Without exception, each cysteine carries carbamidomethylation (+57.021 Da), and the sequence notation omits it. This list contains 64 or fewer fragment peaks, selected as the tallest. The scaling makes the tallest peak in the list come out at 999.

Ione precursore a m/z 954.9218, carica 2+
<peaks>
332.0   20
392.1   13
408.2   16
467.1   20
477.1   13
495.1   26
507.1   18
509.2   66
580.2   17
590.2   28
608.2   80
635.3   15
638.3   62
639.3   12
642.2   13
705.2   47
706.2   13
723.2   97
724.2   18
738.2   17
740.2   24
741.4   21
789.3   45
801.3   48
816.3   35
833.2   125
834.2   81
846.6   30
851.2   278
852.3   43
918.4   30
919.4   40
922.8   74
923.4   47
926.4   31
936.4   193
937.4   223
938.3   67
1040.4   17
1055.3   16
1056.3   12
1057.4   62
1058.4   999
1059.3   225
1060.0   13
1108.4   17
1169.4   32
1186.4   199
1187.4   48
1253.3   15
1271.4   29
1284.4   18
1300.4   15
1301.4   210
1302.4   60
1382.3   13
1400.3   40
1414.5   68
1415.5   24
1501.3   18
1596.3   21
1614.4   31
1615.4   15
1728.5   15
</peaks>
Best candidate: TDDYLDQPCYETINR(+6.02)
Match probability: 0.99
Modified residues: a heavy SILAC label on R15
Monoisotopic mass: 1907.8303 Da
Explained intensity: 70%
Bonds covered: 9 of 14
Source protein: Rab GDP dissociation inhibitor beta (GDI2, P50395)
Neutral mass: 1907.829 Da
Assigned peaks: 332.0 = b3, 495.1 = b4, 509.2 = y4, 590.2 = b5-H2O, 608.2 = b5, 638.3 = y5, 639.3 = y5 iso1, 705.2 = b6-H2O, 706.2 = b6-H2O iso1, 723.2 = b6, 724.2 = b6 iso1, 789.3 = y12++, 801.3 = y6, 833.2 = b7-H2O, 851.2 = b7, 852.3 = b7 iso1, 1040.4 = y8-H2O, 1058.4 = y8, 1059.3 = y8 iso1, 1169.4 = y9-NH3, 1186.4 = y9, 1187.4 = y9 iso1, 1271.4 = b10, 1301.4 = y10, 1302.4 = y10 iso1, 1400.3 = b11, 1414.5 = y11, 1415.5 = y11 iso1, 1614.4 = b13, 1615.4 = b13 iso1

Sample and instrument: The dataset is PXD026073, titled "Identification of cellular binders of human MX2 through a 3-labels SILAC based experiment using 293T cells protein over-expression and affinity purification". Source organism: Homo sapiens. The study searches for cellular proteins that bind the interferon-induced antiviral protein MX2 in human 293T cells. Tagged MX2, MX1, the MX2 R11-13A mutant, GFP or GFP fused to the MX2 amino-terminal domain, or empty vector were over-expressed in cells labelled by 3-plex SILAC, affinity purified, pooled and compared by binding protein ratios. Sample details: strain: 293T; material: cell lysate; extract: streptavidin affinity purification. Protease for the digest: trypsin. Spectra from LTQ Orbitrap Velos. Fragment m/z values are accurate only to about 0.5.